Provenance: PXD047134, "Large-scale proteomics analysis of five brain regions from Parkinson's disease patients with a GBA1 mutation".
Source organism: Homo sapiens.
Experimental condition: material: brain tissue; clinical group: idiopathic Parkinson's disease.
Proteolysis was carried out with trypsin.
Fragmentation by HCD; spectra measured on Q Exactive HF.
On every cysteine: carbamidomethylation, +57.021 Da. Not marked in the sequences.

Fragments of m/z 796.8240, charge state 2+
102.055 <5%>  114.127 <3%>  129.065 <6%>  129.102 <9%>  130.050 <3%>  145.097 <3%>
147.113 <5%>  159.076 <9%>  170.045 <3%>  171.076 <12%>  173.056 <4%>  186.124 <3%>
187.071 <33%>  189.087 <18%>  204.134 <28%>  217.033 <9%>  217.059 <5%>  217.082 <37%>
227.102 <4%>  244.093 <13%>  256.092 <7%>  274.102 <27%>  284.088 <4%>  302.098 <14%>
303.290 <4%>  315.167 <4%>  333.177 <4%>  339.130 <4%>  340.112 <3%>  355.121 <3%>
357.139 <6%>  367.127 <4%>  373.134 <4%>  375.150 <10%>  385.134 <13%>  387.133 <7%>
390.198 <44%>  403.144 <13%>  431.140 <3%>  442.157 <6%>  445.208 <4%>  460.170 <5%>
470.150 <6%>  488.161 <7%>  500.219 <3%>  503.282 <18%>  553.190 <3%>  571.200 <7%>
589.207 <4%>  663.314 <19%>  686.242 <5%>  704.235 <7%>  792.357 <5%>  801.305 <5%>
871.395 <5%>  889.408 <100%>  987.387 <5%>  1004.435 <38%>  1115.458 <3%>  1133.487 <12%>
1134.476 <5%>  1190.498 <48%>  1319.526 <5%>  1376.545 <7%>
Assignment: TDGEGEDPECLGEGK, 0.99
Modified residues: only the fixed ones
Precursor mass error: +1.7 ppm
Protein's organism: Homo sapiens
Fragment assignments: 889.41 is y8, 1190.50 is y11, 390.20 is y4, 1004.44 is y9, 217.08 is b2, 187.07 is internal GE, 204.13 is y2, 274.10 is b3, 663.31 is y6, 189.09 is a2, 503.28 is y5, 302.10 is internal DGE, 403.14 is b4, 244.09 is internal GEG, 385.13 is b4-18, 1133.49 is y10, 375.15 is a4, 129.10 is y1-18, 159.08 is internal GE-28, 571.20 is b6-18, 704.24 is b7, 256.09 is b3-18, 387.13 is internal PEC, 442.16 is b5-18, 792.36 is y7, 147.11 is y1, 460.17 is b5, 102.06 is imm(E), 871.40 is y8-18, 589.21 is b6, 227.10 is internal PE, 373.13 is internal GEGE, 173.06 is internal DG, 333.18 is y3, 445.21 is y8(2+), 315.17 is y3-18, 284.09 is internal DGE-18, 186.12 is y2-18, 500.22 is internal PECL, 1115.46 is y10-18, 431.14 is internal EGED